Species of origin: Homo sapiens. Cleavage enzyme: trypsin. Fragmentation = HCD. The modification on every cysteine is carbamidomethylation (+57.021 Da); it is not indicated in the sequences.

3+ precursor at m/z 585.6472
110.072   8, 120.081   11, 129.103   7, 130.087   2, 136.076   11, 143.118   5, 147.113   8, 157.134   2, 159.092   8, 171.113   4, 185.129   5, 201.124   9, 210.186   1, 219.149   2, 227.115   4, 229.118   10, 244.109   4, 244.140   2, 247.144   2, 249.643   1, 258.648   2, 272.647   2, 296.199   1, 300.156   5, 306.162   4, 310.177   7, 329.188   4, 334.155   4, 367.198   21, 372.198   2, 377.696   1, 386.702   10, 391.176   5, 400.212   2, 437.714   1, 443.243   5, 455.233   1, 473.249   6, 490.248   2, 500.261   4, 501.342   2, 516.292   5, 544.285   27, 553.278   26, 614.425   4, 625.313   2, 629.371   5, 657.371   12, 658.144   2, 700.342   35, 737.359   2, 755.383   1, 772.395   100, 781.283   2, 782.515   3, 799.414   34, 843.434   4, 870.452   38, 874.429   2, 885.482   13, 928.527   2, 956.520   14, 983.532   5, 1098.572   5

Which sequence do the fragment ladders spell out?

The precursor is at m/z 585.6472, its charge is 3+, and its neutral mass is 1753.920 Da.

y ions in order from the C-terminus, measured from water plus a proton (19.018):
y1 147.113: +128.095 = K
y2 310.177: +163.064 = Y
y3 367.198: +57.021 = G
y4 553.278: +186.080 = W
y5 700.342: +147.064 = F
y6 799.414: +99.072 = V
y7 870.452: +71.038 = A
y8 983.532: +113.080 = L/I
y9 1098.572: +115.040 = D
Taking the last y ion from MH+ leaves 656.36 = a gap, left open

b ions: N-terminus first, starting mass one proton (1.007):
b2 244.140: +243.133 = maybe D + K, or R + S; order not shown
b3 372.198: +128.058 = Q
b4 473.249: +101.051 = T
b5 544.285: +71.036 = A
b6 657.371: +113.086 = L/I
b7 772.395: +115.024 = D
b8 885.482: +113.087 = L/I
b9 956.520: +71.038 = A

Reading, N- to C-terminus: [243.133]QTALDLAVFWGYK (unresolved stretches are given as masses). Any L could be I.

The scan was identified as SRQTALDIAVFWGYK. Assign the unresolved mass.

243.133 Da is SR, whose residues add up to 243.133.
Peptide mass: 1753.915 Da (calculated).

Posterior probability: 0.99
Fragment assignments: 120.081 is imm F; 129.103 is y1-H2O; 130.087 is y1-NH3; 136.076 is imm Y; 143.118 is internal-AV-CO; 147.113 is y1; 157.134 is internal-AL-CO; 159.092 is imm W; 171.113 is internal-AV; 185.129 is internal-AL; 201.124 is internal-LD-CO; 219.149 is internal-VF-CO; 227.115 is b2-NH3; 229.118 is internal-LD; 244.109 is internal-WG; 244.140 is b2; 247.144 is internal-VF; 272.647 is b5++; 300.156 is internal-ALD; 306.162 is internal-FW-CO; 310.177 is y2; 329.188 is b6++; 334.155 is internal-FW; 367.198 is y3; 372.198 is b3; 377.696 is b7-H2O++; 386.702 is b7++; 391.176 is internal-FWG; 400.212 is y6++; 443.243 is b8++; 455.233 is b4-H2O; 473.249 is b4; 490.248 is internal-VFWG; 516.292 is a5; 544.285 is b5; 553.278 is y4; 629.371 is a6; 657.371 is b6; 700.342 is y5; 772.395 is b7; 799.414 is y6; 870.452 is y7; 885.482 is b8; 928.527 is a9; 956.520 is b9; 983.532 is y8; 1098.572 is y9